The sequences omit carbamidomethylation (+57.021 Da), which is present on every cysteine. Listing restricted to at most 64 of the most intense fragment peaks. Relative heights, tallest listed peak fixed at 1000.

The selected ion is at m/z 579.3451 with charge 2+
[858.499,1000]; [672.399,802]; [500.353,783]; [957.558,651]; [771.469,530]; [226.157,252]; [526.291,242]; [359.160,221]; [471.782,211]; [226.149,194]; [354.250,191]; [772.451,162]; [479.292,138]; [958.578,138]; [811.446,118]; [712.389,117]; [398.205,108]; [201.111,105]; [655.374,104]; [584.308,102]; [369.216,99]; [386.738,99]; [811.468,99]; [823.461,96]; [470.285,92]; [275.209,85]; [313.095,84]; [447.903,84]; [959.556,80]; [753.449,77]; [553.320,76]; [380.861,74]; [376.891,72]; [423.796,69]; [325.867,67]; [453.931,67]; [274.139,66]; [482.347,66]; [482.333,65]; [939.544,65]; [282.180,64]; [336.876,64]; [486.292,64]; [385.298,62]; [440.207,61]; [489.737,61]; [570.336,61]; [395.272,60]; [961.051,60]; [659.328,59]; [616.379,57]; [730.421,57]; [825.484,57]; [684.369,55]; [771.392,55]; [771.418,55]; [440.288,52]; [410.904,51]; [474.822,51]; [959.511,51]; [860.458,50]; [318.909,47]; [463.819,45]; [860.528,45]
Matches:
1. SIVSVGDPKKK [very high, 99%]
Elemental formula: C51H92N14O16; Monoisotopic mass: 1156.6816 Da; Precursor mass error: -5.1 ppm; Matched intensity: 54%; Backbone bonds with an ion: 6 of 10; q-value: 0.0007; Neutral mass: 1156.676 Da; Residues whose order the peaks leave open: S1-I2, G6-D7, P8-K9
Fragment annotation: 275.209 = y2; 500.353 = y4; 672.399 = y6; 771.469 = y7; 858.499 = y8; 957.558 = y9; 479.292 = y9++; 486.292 = b5; 655.374 = y6-NH3; 753.449 = y7-H2O; 939.544 = y9-H2O; 470.285 = y9-H2O++; 282.180 = b3-H2O; 369.216 = b4-H2O; 570.336 = parent-H2O++; 354.250 = internal PKK; 398.205 = internal GDPK

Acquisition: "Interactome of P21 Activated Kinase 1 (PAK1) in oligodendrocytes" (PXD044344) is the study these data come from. The biological source of the sample is Rattus norvegicus. The study asks which proteins bind P21-activated kinase 1 (PAK1) in oligodendrocytes, to find candidate regulators that keep PAK1 inactive during myelin formation. PAK1 was immunoprecipitated from primary rat oligodendrocyte cultures and its binding partners were identified by mass spectrometry. Sample conditions: material: primary oligodendrocyte culture cells; treatment: anti-PAK1 immunoprecipitation; time: 4 days in vitro; extract: PAK1 immunoprecipitate, in-gel trypsin digest. The proteins underwent trypsin digestion. MS/MS acquired on timsTOF Pro.